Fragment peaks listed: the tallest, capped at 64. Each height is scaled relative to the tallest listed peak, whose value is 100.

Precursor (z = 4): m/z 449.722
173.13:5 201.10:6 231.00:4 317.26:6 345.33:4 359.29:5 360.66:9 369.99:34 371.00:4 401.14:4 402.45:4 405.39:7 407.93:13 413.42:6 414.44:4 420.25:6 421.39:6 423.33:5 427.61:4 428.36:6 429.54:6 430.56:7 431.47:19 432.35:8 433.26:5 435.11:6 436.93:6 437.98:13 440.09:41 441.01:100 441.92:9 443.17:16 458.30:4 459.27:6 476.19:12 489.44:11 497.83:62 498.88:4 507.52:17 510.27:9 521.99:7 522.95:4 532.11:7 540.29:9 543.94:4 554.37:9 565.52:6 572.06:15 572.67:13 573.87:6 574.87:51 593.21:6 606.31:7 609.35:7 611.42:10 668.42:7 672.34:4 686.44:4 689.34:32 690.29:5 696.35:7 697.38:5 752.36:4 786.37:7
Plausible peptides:
1. HHQTYVNNLNVAEEK, confident
Modified residues: none
Calculated monoisotopic mass: 1794.8649 Da
Share of listed intensity explained: 37%
Cleavages seen: 4 of 14
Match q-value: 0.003
Observed mass: 1794.859 Da
Order not shown by the fragments: H1-N8, A12-K15
Annotation:
441.01,b7++ or b11+++
497.83,b8++
369.99,b9+++
689.34,y6+
407.93,b10+++
476.19,y4+
611.42,b10++
554.37,b9++
690.29,y6+ isotope

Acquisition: The sample was obtained from Magallana gigas. Recorded for this sample: material: gill mitochondria; extract: phosphoprotein-enriched mitochondrial proteins. Digestion: trypsin. Fragment m/z values are accurate only to about 0.5.